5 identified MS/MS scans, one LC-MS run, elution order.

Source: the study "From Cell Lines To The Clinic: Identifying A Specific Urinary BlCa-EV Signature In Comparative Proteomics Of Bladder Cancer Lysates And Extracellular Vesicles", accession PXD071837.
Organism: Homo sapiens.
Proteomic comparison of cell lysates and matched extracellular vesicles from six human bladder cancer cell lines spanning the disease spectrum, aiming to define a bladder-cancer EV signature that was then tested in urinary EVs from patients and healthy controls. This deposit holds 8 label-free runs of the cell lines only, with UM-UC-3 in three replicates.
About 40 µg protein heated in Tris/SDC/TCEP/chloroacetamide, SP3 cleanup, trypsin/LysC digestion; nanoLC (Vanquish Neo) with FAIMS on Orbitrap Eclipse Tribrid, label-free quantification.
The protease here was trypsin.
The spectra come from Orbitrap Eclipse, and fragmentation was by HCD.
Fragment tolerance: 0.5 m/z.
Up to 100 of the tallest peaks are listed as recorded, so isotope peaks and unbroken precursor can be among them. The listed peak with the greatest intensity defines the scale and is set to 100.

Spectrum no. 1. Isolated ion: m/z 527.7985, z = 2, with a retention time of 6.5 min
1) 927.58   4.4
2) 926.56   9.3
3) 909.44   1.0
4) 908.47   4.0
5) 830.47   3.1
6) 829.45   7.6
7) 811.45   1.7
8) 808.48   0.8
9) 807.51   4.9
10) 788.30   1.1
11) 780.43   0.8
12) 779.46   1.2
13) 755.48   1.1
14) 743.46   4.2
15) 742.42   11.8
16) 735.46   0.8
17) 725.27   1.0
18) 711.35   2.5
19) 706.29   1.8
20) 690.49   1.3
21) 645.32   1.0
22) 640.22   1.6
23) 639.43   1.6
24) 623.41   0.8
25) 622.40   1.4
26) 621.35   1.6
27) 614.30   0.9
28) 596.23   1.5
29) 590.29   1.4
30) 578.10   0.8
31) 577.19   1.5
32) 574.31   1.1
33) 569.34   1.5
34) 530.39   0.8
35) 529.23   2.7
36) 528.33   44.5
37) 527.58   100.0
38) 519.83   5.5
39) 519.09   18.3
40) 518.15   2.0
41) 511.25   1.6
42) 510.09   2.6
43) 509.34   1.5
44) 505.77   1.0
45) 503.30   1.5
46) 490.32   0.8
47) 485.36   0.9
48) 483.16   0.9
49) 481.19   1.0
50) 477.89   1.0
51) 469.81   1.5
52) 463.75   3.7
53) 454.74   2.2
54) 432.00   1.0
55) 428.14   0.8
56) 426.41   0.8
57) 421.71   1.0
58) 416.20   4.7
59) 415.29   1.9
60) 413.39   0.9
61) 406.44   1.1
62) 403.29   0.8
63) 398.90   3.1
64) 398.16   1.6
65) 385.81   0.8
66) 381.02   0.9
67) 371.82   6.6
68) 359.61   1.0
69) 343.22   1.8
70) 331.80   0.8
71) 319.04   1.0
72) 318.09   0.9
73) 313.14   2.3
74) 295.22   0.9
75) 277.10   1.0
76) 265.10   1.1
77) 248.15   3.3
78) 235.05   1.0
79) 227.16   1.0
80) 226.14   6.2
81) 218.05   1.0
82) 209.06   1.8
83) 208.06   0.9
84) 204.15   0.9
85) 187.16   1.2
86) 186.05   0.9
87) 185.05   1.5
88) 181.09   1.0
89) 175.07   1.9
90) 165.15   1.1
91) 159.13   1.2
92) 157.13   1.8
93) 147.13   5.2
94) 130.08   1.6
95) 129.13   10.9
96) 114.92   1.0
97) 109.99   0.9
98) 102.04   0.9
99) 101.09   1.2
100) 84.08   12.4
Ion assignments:
* 519.09 = p-H2O^2
* 742.42 = y8
* 129.13 = y1-H2O
* 926.56 = y10
* 829.45 = y9
* 371.82 = y8^2
* 226.14 = b2
* 147.13 = y1
* 807.51 = b9
* 416.20 = y4
* 927.58 = y10 iso1
* 743.46 = y8 iso1
* 908.47 = b10
* 463.75 = y10^2
* 248.15 = y2
* 830.47 = y9 iso1
* 313.14 = b3
* 415.29 = y9^2
* 209.06 = b2-NH3
* 811.45 = y9-H2O
* 621.35 = b7-H2O
* 639.43 = b7
* 503.30 = y5
* 101.09 = a1
* 779.46 = a9
* 574.31 = y6
* 645.32 = y7
* 481.19 = b5
* 208.06 = b2-H2O
* 485.36 = y5-H2O
* 295.22 = b3-H2O
* 808.48 = b9 iso1
Leading candidate: KPSPAASPATK (secure)

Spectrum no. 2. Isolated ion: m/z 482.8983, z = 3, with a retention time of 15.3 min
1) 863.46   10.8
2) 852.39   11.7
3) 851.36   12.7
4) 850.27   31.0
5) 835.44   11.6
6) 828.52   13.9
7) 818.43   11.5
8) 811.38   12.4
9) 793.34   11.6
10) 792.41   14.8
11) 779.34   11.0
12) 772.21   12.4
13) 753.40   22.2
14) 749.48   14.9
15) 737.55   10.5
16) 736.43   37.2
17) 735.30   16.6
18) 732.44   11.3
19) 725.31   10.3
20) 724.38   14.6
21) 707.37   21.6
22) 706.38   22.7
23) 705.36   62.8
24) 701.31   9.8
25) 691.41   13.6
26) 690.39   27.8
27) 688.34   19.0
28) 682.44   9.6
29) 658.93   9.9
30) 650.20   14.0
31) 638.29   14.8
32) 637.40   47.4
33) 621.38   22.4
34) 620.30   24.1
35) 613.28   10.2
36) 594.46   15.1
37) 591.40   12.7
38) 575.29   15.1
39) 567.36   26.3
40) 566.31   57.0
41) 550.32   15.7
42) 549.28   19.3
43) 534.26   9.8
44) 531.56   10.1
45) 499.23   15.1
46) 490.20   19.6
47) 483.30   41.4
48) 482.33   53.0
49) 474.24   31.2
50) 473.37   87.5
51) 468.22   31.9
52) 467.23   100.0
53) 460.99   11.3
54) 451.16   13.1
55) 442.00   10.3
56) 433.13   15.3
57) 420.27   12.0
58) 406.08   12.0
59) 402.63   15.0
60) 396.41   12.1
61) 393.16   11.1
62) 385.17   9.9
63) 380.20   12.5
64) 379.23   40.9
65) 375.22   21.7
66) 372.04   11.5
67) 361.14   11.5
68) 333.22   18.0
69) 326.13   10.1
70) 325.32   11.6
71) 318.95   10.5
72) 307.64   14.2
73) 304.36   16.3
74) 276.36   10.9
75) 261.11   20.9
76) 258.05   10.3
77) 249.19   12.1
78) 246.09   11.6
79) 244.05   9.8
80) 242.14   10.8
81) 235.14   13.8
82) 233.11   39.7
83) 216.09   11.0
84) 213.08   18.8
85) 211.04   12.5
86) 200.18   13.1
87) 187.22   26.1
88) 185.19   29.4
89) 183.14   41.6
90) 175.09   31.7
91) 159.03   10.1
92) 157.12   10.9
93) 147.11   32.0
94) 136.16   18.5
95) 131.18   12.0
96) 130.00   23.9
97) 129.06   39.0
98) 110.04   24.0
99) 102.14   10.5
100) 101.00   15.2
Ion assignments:
* 467.23 = y3
* 705.36 = b6-H2O
* 566.31 = y4
* 637.40 = y5
* 379.23 = b3
* 468.22 = y3 iso1
* 175.09 = y1
* 567.36 = y4 iso1
* 620.30 = y5-NH3
* 110.04 = Imm-H
* 706.38 = b6-H2O iso1
* 549.28 = y4-NH3
* 136.16 = Imm-Y
* 638.29 = y5 iso1
* 724.38 = y6
* 380.20 = b3 iso1
* 811.38 = y7
* 157.12 = y1-H2O
* 242.14 = b2
Leading candidate: LQHPC(cam)SSAVYER (secure)

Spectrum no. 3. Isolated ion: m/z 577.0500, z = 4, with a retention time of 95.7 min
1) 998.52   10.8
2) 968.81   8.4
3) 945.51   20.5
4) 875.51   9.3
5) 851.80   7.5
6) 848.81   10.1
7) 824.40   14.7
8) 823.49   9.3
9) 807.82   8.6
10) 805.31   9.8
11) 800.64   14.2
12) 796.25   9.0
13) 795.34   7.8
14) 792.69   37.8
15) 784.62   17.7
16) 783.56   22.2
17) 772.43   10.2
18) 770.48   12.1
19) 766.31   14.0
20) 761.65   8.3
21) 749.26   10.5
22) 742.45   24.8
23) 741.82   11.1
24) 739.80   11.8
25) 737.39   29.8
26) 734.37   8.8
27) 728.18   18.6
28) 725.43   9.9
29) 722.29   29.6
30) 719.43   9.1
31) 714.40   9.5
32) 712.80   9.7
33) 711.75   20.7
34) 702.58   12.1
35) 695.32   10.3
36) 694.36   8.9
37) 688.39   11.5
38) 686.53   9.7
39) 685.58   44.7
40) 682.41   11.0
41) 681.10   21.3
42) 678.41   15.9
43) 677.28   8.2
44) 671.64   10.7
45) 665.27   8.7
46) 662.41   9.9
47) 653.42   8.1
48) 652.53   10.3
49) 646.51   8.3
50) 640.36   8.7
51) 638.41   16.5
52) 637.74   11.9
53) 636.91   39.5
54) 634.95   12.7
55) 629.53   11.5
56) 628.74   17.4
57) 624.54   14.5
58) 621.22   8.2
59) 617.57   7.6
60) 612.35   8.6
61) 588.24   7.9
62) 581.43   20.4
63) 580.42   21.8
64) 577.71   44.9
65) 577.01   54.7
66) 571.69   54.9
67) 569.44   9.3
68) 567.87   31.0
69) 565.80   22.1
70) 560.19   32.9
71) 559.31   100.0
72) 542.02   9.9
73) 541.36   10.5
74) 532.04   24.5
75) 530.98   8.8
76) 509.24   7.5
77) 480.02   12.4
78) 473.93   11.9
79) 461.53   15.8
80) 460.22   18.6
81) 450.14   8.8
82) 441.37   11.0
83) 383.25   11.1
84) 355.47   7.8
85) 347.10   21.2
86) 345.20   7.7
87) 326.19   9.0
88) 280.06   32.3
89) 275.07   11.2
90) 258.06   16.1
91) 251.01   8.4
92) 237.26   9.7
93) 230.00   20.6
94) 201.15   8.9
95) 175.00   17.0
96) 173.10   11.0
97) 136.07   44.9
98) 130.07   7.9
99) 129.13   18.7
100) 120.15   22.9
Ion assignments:
* 559.31 = y5
* 136.07 = Imm-Y
* 685.58 = b12^2
* 636.91 = b11^2
* 792.69 = b14^2
* 560.19 = y5 iso1
* 280.06 = y5^2
* 722.29 = y6
* 347.10 = y3
* 175.00 = y1
* 741.82 = b13^2
* 823.49 = y7
* 621.22 = b5
Leading candidate: LPC(cam)HLAVRPLDPLTYPDGDR (secure)

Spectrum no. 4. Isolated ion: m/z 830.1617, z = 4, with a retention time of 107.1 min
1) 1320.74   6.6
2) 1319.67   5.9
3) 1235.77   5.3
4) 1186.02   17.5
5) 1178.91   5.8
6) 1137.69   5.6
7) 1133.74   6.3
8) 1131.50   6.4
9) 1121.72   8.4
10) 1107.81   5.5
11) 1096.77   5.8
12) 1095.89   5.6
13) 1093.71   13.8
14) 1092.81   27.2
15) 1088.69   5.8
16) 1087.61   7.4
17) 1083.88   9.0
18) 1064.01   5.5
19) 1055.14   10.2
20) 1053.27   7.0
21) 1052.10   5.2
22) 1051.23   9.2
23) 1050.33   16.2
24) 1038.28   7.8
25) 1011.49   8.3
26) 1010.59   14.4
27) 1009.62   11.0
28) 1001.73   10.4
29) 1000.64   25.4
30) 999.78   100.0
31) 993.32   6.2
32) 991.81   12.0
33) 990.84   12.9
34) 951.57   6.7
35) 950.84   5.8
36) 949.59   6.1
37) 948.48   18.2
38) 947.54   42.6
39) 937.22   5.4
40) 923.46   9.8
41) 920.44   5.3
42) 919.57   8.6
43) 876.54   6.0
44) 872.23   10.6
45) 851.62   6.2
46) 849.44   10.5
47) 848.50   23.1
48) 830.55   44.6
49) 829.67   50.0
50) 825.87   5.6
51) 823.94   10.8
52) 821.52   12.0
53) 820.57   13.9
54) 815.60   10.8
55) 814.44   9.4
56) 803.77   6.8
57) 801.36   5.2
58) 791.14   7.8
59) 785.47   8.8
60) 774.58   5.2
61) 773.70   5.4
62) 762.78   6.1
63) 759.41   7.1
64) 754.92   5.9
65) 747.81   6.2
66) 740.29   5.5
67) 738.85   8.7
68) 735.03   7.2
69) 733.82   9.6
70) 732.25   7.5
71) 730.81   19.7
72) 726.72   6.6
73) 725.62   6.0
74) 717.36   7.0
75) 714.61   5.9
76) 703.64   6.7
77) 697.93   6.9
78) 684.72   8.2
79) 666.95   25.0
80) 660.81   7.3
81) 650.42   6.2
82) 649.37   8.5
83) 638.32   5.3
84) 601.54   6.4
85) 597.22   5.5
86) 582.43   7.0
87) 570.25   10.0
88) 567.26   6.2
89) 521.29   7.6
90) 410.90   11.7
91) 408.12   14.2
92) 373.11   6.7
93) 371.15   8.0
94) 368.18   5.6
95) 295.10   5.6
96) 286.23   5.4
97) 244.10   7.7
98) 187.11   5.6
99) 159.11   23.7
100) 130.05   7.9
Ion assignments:
* 999.78 = b19^2
* 947.54 = y16^2
* 848.50 = b8
* 849.44 = b8 iso1
* 1121.72 = y20^2
* 130.05 = y1-NH3
* 759.41 = b7-H2O
* 1133.74 = b11
* 1235.77 = y22^2
Leading candidate: QDFSLSVALDGGSM(ox)LVTYPYDKPVQTVENK (probable)

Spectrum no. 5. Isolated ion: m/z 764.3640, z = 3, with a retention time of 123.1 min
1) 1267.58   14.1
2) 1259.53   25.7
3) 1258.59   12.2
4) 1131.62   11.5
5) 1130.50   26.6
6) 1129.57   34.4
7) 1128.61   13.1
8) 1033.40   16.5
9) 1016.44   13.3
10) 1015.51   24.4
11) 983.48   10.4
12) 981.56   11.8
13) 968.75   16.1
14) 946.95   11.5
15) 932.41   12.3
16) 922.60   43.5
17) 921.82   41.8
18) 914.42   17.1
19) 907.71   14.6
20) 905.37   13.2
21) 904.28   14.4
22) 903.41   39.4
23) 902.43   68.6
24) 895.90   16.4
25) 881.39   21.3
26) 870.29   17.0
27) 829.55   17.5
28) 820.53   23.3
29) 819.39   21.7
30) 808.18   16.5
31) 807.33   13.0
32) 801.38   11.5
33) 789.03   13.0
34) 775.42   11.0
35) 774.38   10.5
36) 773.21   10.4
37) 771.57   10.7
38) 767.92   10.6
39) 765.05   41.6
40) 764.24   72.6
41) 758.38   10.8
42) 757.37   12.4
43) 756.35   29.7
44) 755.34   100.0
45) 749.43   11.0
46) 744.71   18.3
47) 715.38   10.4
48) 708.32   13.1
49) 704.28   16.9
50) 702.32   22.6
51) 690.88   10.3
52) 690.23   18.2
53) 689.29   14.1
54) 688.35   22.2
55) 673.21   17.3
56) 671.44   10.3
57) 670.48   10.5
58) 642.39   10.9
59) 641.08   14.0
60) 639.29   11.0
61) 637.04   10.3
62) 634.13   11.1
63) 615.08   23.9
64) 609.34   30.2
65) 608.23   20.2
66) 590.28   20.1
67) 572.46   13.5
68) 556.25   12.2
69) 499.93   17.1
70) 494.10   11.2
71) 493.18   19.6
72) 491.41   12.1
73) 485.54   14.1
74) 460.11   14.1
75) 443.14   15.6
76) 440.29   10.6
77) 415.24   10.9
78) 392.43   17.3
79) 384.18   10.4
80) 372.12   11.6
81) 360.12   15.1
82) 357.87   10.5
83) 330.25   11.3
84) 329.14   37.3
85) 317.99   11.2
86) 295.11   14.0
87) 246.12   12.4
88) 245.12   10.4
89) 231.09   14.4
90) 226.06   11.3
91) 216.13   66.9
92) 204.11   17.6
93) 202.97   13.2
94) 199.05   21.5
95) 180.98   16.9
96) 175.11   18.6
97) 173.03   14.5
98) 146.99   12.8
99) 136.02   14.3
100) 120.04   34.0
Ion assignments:
* 755.34 = y7
* 902.43 = y8
* 216.13 = b2
* 903.41 = y8 iso1
* 329.14 = b3
* 1129.57 = y10
* 120.04 = Imm-F
* 756.35 = y7 iso1
* 1130.50 = y10 iso1
* 1015.51 = y9
* 688.35 = b6
* 819.39 = b7
* 199.05 = b2-NH3
* 608.23 = y6
* 590.28 = y6-H2O
* 493.18 = y5
* 204.11 = y2
* 914.42 = b8-H2O
* 146.99 = y1
* 932.41 = b8
* 1258.59 = y11
* 556.25 = b5-NH3 or y10-H2O^2
* 801.38 = b7-H2O
Leading candidate: SQIMLDMLTENLFFDTGMGK (secure)